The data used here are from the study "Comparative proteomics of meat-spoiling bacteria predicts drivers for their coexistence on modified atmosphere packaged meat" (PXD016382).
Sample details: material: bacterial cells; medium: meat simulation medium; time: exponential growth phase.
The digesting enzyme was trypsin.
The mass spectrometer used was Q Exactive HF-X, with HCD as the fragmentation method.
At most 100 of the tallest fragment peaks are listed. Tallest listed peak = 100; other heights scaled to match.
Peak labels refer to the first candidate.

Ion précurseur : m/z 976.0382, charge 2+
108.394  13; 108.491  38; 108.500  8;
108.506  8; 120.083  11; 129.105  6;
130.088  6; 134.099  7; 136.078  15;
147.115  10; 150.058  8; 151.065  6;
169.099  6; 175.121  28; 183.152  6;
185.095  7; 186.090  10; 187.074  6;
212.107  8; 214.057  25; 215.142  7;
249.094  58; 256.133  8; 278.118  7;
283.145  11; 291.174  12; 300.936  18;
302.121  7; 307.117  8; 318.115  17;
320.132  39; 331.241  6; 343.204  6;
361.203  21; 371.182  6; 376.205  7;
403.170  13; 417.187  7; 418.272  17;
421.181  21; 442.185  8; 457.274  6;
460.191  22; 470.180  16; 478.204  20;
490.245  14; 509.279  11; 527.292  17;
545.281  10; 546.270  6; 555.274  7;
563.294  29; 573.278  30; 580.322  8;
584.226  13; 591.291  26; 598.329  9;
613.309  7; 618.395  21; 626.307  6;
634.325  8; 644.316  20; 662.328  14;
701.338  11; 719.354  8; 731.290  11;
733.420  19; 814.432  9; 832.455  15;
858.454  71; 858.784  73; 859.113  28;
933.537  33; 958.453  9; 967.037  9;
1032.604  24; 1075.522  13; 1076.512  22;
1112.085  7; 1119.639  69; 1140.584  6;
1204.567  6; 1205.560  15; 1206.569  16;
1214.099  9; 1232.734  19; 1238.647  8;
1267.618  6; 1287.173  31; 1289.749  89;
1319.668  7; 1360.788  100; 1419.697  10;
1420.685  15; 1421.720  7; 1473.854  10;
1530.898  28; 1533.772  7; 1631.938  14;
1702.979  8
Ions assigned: 147.115 is y1+ +K, 331.241 is y3+ +AI, 418.272 is y4+ +S, 618.395 is y6+ +SL, 733.420 is y7+ +D, 933.537 is y9+ +TV, 1032.604 is y10+ +V, 1119.639 is y11+ +S, 1232.734 is y12+ +L, 1289.749 is y13+ +G, 1360.788 is y14+ +A, 1530.898 is y16+ +GI, 1631.938 is y17+ +T, 1702.979 is y18+ +A, 249.094 is b2+ +TM[+15.9949], 320.132 is b3+ +A, 421.181 is b4+ +T, 478.204 is b5+ +G, 591.291 is b6+ +I, 662.328 is b7+ +A, 719.354 is b8+ +G, 129.105 is y1-H2O+, 130.088 is y1-NH3+, 185.095 is b2-CH4SO+, 256.133 is b3-CH4SO+, 302.121 is b3-H2O+, 403.170 is b4-H2O+, 460.191 is b5-H2O+, 527.292 is b6-CH4SO+, 573.278 is b6-H2O+, 598.329 is b7-CH4SO+, 644.316 is b7-H2O+, 701.338 is b8-H2O+, 814.432 is b9-H2O+, 563.294 is a6+, 967.037 is precursor-H2O++, 343.204 is internal ATGI
Call: TM[+15.9949]ATGIAGLSVTVDSLSAIK
Confidence: near certain, 99%
Mods: oxidation on M2; Theoretical neutral mass: 1950.0343 Da; Mass error: +14.1 ppm; Bond coverage: 15 of 19; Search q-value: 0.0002; Order not shown by the fragments: T1-M2, T12-V13, S15-L16, A18-I19